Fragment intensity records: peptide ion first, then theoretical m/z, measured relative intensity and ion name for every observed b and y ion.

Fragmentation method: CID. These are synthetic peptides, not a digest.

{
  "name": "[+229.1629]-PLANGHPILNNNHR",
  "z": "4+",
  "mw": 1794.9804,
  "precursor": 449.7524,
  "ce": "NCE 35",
  "mz": [156.593,175.119,213.614,270.635,294.163,312.178,326.514,327.657,372.200,384.199,391.207,410.237,426.221,429.222,440.307,489.267,511.344,515.306,540.264,541.297,557.797,571.848,586.308,625.387,628.869,643.329,654.307,678.848,682.409,685.891,735.390,742.912,767.391,819.467],
  "RelativeIntensity": [15,73,29,29,29,176,147,44,73,103,44,823,118,44,103,999,73,162,88,132,44,279,44,73,264,29,88,29,353,147,15,29,132,73],
  "assignment": ["y2++","y1","y3++","y4++","y7+++","y2","y8+++","y5++","y9+++","y6++","y10+++","b6++","y3","y11+++","b2","y8++","b3","b8++","y4","b13+++","y9++","b9++","y10++","b4","b10++","y11++","y5","y12++","b5","b11++","y13++","b12++","y6","b6"]
}

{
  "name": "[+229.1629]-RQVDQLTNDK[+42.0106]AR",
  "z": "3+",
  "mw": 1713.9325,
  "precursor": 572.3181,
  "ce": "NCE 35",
  "mz": [257.669,307.203,364.716,416.262,428.746,430.235,485.288,514.330,531.289,551.778,645.331,650.346,728.425,735.399,746.379,859.463,969.568,987.522],
  "RelativeIntensity": [30,20,999,140,90,30,50,20,20,10,50,260,30,50,80,30,20,110],
  "assignment": ["b2++","b3++","b4++","y3","b5++","y7++","b6++","b2","y4","y9++","y5","b9++","b4","b10++","y6","y7","b6","y8"]
}

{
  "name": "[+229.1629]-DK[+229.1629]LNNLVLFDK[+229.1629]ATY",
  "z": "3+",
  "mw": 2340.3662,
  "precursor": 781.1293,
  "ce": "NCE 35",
  "mz": [345.197,408.273,465.295,522.316,543.805,578.858,628.392,684.934,706.903,711.424,758.469,815.982,826.451,929.582,973.519,994.611,999.095,1030.130,1043.625,1086.603,1156.709,1185.672,1255.777,1298.756,1412.799],
  "RelativeIntensity": [50,10,20,360,30,699,999,440,90,220,150,270,180,30,270,60,80,20,10,420,40,140,30,10,20],
  "assignment": ["b1","b3++","b4++","b5++","y7++","b6++","b7++","b8++","y10++","y4","b9++","b10++","y5","b4","y6","b11++","y13++","b12++","b5","y7","b6","y8","b7","y9","y10"]
}

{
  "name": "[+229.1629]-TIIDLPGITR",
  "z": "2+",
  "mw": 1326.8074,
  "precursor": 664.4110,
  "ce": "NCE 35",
  "mz": [331.218,442.764,444.302,446.272,543.325,557.386,672.413,771.436,785.497,884.520,939.571,997.604,1052.655,1153.703],
  "RelativeIntensity": [100,10,130,20,110,110,999,90,170,110,50,110,50,30],
  "assignment": ["b1","y8++","b2","y4","y5","b3","b4","y7","b5","y8","b7","y9","b8","b9"]
}

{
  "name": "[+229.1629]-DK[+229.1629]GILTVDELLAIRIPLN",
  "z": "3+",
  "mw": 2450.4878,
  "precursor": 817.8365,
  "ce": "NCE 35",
  "mz": [343.198,345.197,380.242,436.784,456.282,493.326,543.850,593.384,612.383,650.897,683.409,702.455,715.419,725.467,759.477,771.961,790.475,796.504,828.503,864.021,872.561,909.588,920.563,985.645,998.614,1022.672,1054.156,1055.156,1103.682,1151.715,1160.224,1266.742,1300.788,1365.810,1466.858],
  "RelativeIntensity": [90,45,11,45,67,56,146,101,180,471,11,45,662,359,56,842,34,337,270,561,11,191,213,34,370,56,79,999,22,67,56,67,45,22,11],
  "assignment": ["y3","b1","b3++","b4++","y4","b5++","b6++","b7++","y5","b8++","y12++","b2","b9++","y6","b3","b10++","y14++","y7","b11++","b12++","b4","y8","b13++","b5","b14++","y9","y17++","b15++","b16++","y10","b17++","y11","b8","y12","y13"]
}

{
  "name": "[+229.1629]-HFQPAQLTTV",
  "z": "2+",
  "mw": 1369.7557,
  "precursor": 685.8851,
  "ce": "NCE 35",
  "mz": [219.134,320.182,367.229,405.727,433.266,469.756,514.298,526.298,561.324,576.822,627.346,642.356,729.414,810.446,857.473,938.505,1004.541,1051.589,1152.636],
  "RelativeIntensity": [30,45,45,30,45,641,89,999,45,701,358,760,403,179,89,298,30,209,45],
  "assignment": ["y2","y3","b1","b5++","y4","b6++","b2","b7++","y5","b8++","b9++","b3","y7","b5","y8","b6","y9","b7","b8"]
}

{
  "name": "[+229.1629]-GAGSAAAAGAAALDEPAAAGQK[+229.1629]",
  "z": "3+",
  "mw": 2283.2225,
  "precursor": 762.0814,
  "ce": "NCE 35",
  "mz": [358.229,376.276,415.250,500.785,502.282,504.334,558.298,561.356,614.840,650.359,685.878,703.430,715.394,721.396,749.907,774.467,785.425,786.431,820.944,843.452,856.462,871.520,891.981,914.489,935.497,964.008,985.526,999.526,1000.562,1056.564,1115.589,1169.648,1228.673,1284.675,1299.711,1413.717],
  "RelativeIntensity": [66,263,26,79,26,13,53,670,53,66,79,223,184,39,105,66,26,184,26,66,26,999,79,158,26,197,158,13,197,197,289,131,66,66,26,250],
  "assignment": ["b2","y1","b3","y8++","b4","y2","y9++","y3","y10++","y11++","y12++","y5","b7","y13++","y14++","y6","y15++","b8","y16++","b9","y17++","y7","y18++","b10","y19++","y20++","b11","y21++","y8","b12","y9","b13","y10","b14","y11","b15"]
}

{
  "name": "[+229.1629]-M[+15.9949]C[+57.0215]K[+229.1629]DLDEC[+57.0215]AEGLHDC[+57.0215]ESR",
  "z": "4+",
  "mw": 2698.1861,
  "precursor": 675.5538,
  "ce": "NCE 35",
  "mz": [262.151,402.159,487.211,488.194,505.264,551.224,561.806,587.251,619.320,666.251,667.267,683.841,716.997,731.788,763.856,770.341,799.375,803.310,813.355,842.365,845.843,863.896,892.407,903.357,916.394,948.949,973.416],
  "RelativeIntensity": [363,545,363,182,272,363,182,363,363,818,272,91,454,182,272,91,272,545,999,182,272,272,726,91,182,272,182],
  "assignment": ["y2","y6++","y8++","y12+++","b4++","y4","b5++","y10++","b6++","y5","y11++","b7++","b14+++","y12++","b8++","b15+++","b9++","y6","b16+++","b17+++","y14++","b10++","b11++","y15++","y7","b12++","y8"]
}

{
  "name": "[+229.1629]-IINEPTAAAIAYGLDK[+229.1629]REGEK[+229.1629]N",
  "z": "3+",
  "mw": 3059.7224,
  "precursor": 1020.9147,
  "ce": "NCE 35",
  "mz": [343.254,456.338,490.319,570.381,659.896,676.383,699.424,717.409,773.951,796.477,802.462,805.425,883.994,897.524,919.512,961.526,968.561,976.054,1039.599,1047.091,1050.609,1082.610,1110.636,1128.659,1133.134,1181.660,1193.181,1221.692,1223.720,1246.182,1286.213,1294.757,1303.203,1318.784,1359.745,1433.811,1457.820,1514.842,1546.895,1603.917,1627.926,1742.953,1766.980,1838.017],
  "RelativeIntensity": [210,200,74,221,999,116,631,42,21,74,53,63,105,105,95,63,273,42,126,32,63,53,168,63,32,883,315,32,137,105,273,778,294,189,683,42,95,32,11,42,21,568,21,21],
  "assignment": ["b1","b2","y2","b3","y7++","y4","b4","y8++","y9++","b5","y10++","y5","y11++","b6","y12++","y6","b7","y13++","b8","y15++","b16++","y16++","b9","b17++","y17++","y18++","b18++","b19++","b10","y19++","b20++","b11","y20++","y7","y21++","y8","b12","b13","y9","y10","b14","b15","y11","y12"]
}

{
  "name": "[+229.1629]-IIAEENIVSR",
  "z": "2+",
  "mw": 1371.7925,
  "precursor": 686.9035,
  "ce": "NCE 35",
  "mz": [262.151,343.254,361.219,456.338,474.303,527.375,588.346,656.418,717.389,785.461,846.432,899.504,917.469,1012.588,1030.553,1111.656,1198.688],
  "RelativeIntensity": [20,430,40,280,40,170,340,360,280,280,160,350,519,250,999,150,100],
  "assignment": ["y2","b1","y3","b2","y4","b3","y5","b4","y6","b5","y7","b6","y8","b7","y9","b8","b9"]
}

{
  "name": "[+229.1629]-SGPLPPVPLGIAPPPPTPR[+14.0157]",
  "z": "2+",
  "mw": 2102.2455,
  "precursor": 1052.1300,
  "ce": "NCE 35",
  "mz": [317.202,374.224,471.276,508.798,581.341,584.361,678.393,681.413,760.453,775.446,778.466,846.483,865.522,877.534,894.033,959.567,974.587,1016.589,1087.671,1129.673,1144.693,1226.726,1257.777,1325.794,1328.814,1422.847,1425.867,1519.900,1522.919,1632.984,1730.036,1787.058,1818.073],
  "RelativeIntensity": [30,60,50,10,50,609,90,50,420,619,30,210,10,509,70,40,10,120,70,20,60,819,210,40,599,170,50,999,30,10,50,40,10],
  "assignment": ["b1","b2","b3","y10++","y5","b4","y6","b5","y15++","y7","b6","y8","y17++","b7","y18++","y9","b8","y10","b9","y11","b10","y12","b11","y13","b12","y14","b13","y15","b14","y16","y17","y18","b17"]
}

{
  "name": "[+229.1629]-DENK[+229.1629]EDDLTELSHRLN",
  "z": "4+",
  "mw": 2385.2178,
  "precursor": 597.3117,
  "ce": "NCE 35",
  "mz": [270.156,313.672,345.197,361.537,370.214,402.246,434.735,473.274,474.240,485.259,537.795,539.305,541.801,588.283,626.337,638.336,652.822,656.828,662.334,681.350,709.364,714.367,721.350,739.421,752.062,759.888,824.409,868.464,880.951,924.467,969.511],
  "RelativeIntensity": [30,40,50,20,40,50,30,140,50,40,110,190,80,190,330,10,999,40,40,40,380,150,20,220,140,210,849,80,110,60,30],
  "assignment": ["y4++","y5++","b1","y9+++","y6++","y3","y7++","b4++","b2","y8++","b5++","y4","y9++","b3","y5","y14+++","b7++","y11++","b13+++","y15+++","b8++","b14+++","y12++","y6","b15+++","b9++","b10++","y7","b11++","b12++","y8"]
}

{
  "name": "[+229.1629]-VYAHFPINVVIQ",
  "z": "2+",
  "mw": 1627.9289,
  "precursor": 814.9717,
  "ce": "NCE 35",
  "mz": [329.239,472.763,529.305,563.339,569.324,572.340,586.327,635.861,685.424,700.398,741.937,847.466,929.545,1057.603,1171.646,1270.715,1369.783],
  "RelativeIntensity": [10,10,50,20,20,20,230,969,999,110,809,270,20,50,20,30,20],
  "assignment": ["b1","b6++","b7++","b3","y10++","y5","b8++","b9++","y6","b4","b11++","b5","y8","b7","b8","b9","b10"]
}